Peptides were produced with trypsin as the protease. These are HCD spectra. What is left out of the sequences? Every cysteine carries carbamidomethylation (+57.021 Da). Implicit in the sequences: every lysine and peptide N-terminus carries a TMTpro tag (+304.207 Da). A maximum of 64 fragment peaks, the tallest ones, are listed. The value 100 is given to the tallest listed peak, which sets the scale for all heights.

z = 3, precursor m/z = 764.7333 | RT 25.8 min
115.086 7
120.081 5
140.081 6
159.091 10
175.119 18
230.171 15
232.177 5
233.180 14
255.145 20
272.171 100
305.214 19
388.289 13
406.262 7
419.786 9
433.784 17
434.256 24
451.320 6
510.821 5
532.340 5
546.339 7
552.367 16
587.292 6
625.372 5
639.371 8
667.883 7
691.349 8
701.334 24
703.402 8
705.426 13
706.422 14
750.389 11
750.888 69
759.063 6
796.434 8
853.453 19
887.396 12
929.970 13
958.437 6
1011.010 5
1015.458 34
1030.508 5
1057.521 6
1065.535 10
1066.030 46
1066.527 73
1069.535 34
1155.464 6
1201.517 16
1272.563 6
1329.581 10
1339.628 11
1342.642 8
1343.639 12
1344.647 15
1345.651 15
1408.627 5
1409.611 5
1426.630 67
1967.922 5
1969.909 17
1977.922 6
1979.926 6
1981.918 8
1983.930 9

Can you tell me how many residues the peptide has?
Peptide length = 16 residues.

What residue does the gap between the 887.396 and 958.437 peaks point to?
Delta = 71.041; match: alanine (A) (residue mass 71.037).

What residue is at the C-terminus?
Arginine, symbol R.

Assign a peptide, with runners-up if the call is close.
1) EKPGAGEGAGENWEPR [0.99]

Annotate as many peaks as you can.
imm. W 159.091 | y1 175.119 | y2-NH3 255.145 | y2 272.171 | cleaved tag 305.214 | a1 406.262 | b2 2+ 433.784 | b1 434.256 | b4 2+ 510.821 | b5 2+ 546.339 | y4 587.292 | b7 2+ 639.371 | b8 2+ 667.883 | y5 701.334 | b9 2+ 703.402 | p-NH3 3+ 759.063 | b11 2+ 796.434 | b12 2+ 853.453 | y7 887.396 | y15 2+ 929.970 | y8 958.437 | b14 2+ 1011.010 | y9 1015.458 | y11 1201.517 | y12 1272.563 | y13 1329.581 | y14-H2O 1408.627 | y14-NH3 1409.611 | y14 1426.630

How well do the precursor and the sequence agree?
Expected m/z 764.7337; deviation -0.5 ppm.

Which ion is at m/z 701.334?
The peak at m/z 701.334 is the ion y5, which here means the last 5 residues (NWEPR), charge 1+.

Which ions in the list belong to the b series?
b1, b2, b4, b5, b7, b8, b9, b11, b12 and b14.